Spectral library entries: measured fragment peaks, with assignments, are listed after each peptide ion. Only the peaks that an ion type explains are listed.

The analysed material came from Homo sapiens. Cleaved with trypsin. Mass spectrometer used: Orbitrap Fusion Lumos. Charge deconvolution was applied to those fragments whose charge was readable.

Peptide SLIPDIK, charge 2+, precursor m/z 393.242
173.129 = 1000 (a2) / 86.096 = 815 (immonium L/I)
260.198 = 460 (y2) / 213.088 = 445 (internal PD)
472.281 = 431 (y4) / 201.124 = 331 (b2)
326.173 = 261 (internal IPD) / 147.113 = 230 (y1)
129.102 = 168 (y1-H2O) / 130.086 = 108 (y1-NH3)
84.080 = 86 (immonium K-NH3) / 375.229 = 81 (y3)
411.262 = 66 (b4) / 585.366 = 62 (y5)
242.187 = 59 (y2-H2O) / 185.092 = 41 (internal PD-CO)
454.266 = 26 (y4-H2O)
Confidence: very strong, 98%